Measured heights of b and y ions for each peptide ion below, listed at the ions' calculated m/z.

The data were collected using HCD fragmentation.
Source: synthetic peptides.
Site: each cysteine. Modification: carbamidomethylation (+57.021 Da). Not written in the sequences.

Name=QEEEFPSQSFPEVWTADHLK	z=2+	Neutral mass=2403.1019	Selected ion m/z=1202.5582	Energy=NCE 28
         m/z        Abund   Annotation
     1741.85          287        y(15)
     1429.71          296        y(12)
     1342.68          276        y(11)
     1195.61         1000        y(10)
     1062.44           64         b(9)
      969.52          218         y(8)
      944.97          223      y(16)++
      871.43          512      y(15)++
      870.45          456         y(7)
      684.37          291         y(6)
      663.26          422         b(5)
      583.32           73         y(5)
      516.19          426         b(4)
      512.28           77         y(4)
      397.26          210         y(3)
      387.15          152         b(3)
      258.11          165         b(2)

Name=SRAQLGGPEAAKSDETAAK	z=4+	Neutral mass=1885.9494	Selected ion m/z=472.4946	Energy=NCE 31
         m/z        Abund   Annotation
      991.51           79        y(10)
      920.47          120         y(9)
      849.43          148         y(8)
      722.87           80      y(15)++
      721.34          337         y(7)
      670.36          274         b(7)
      666.33          600      y(14)++
      637.81          301      y(13)++
      634.30          129         y(6)
      613.34          172         b(6)
      609.30          592      y(12)++
      560.78          459      y(11)++
      556.32          104         b(5)
      519.28          150         y(5)
      496.26          524      y(10)++
      460.74          194       y(9)++
      443.24          777         b(4)
      425.55          108     y(13)+++
      425.22          135       y(8)++
      406.54         1000     y(12)+++
      390.23          146         y(4)
      315.18           70         b(3)
      307.17           27       b(6)++
      289.19           81         y(3)
      244.14           78         b(2)
      222.12           73       b(4)++
      218.15          253         y(2)
      147.11          692         y(1)
      145.10           16       y(3)++

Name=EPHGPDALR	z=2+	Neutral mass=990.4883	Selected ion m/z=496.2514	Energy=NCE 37
         m/z        Abund   Annotation
      765.40          223         y(7)
      628.34         1000         y(6)
      571.32          367         y(5)
      474.27           42         y(4)
      431.73           15       y(8)++
      383.20          468       y(7)++
      364.16           72         b(3)
      359.24          356         y(3)
      314.67            7       y(6)++
      288.20           13         y(2)
      227.10           24         b(2)
      175.12          242         y(1)

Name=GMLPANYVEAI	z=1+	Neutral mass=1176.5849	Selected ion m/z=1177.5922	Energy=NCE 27
         m/z        Abund   Annotation
     1046.50          302        b(10)
      989.53          188         y(9)
      975.46          199         b(9)
      876.45         1000         y(8)
      846.42          433         b(8)
      747.35          483         b(7)
      708.36           50         y(6)
      594.31           21         y(5)
      584.29           86         b(6)
      470.24           49         b(5)
      431.25           23         y(4)
      399.21           30         b(4)
      332.18           29         y(3)
      302.15           65         b(3)
      189.07           44         b(2)

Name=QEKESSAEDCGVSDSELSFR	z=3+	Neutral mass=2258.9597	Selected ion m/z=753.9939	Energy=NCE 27
         m/z        Abund   Annotation
     1320.54           20        b(12)
     1256.56           38        y(11)
     1221.47           68        b(11)
     1096.53          195        y(10)
     1039.51           91         y(9)
     1004.42           68         b(9)
     1001.94           23      y(18)++
      940.44         1000         y(8)
      889.39           38         b(8)
      873.37           27      y(16)++
      853.41          192         y(7)
      805.32           23      b(15)++
      738.38          194         y(6)
      660.77           69      b(12)++
      651.35           78         y(5)
      628.78           37      y(11)++
      611.24          178      b(11)++
      582.73           59      b(10)++
      522.30          103         y(4)
      502.71           81       b(9)++
      445.20           27       b(8)++
      409.22          128         y(3)
      322.19           35         y(2)

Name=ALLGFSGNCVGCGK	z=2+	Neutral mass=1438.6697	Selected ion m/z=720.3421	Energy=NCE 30
         m/z        Abund   Annotation
     1255.56          244        y(12)
     1142.47          808        y(11)
     1085.45          253        y(10)
      938.38         1000         y(9)
      851.35          454         y(8)
      794.33          152         y(7)
      680.29          231         y(6)
      628.28          176      y(12)++
      571.74           44      y(11)++
      543.23          126      y(10)++
      520.25          239         y(5)
      502.30           58         b(5)
      469.69           69       y(9)++
      421.19          764         y(4)
      364.16          184         y(3)
      355.23          218         b(4)
      298.21          190         b(3)
      204.13          224         y(2)
      185.13          980         b(2)
      147.11          194         y(1)